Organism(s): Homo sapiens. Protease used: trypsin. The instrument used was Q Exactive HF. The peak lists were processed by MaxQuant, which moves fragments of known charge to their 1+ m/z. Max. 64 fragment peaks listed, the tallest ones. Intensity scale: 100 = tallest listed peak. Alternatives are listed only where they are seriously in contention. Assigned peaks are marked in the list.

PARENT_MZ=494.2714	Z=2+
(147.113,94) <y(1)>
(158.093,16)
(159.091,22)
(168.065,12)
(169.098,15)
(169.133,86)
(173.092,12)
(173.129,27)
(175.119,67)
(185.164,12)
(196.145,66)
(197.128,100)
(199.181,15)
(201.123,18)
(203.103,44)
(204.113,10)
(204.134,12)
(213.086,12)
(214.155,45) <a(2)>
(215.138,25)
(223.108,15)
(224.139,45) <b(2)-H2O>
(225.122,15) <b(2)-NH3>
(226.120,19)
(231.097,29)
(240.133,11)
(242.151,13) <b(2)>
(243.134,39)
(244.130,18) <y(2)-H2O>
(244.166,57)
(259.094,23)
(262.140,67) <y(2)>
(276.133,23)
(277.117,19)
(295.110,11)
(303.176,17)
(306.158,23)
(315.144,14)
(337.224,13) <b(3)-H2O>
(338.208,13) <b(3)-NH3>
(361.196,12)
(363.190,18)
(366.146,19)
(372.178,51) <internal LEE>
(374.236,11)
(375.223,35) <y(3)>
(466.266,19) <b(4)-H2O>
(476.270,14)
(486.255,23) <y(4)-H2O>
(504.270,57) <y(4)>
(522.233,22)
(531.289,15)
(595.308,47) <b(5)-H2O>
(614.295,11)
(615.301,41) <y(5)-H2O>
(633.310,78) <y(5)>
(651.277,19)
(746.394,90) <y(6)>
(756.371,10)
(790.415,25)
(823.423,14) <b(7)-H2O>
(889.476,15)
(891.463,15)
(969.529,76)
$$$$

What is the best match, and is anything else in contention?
{"QLLEELDK": 0.99}

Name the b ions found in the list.
b2.

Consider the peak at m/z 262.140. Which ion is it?
The peak at m/z 262.140 is assigned to y(2), which represents the last 2 residues (DK), charge 1+.

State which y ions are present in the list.
y1, y2, y3, y4, y5 and y6.

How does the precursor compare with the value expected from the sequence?
The calculated m/z comes out at 494.2715, for an error of -0.2 ppm.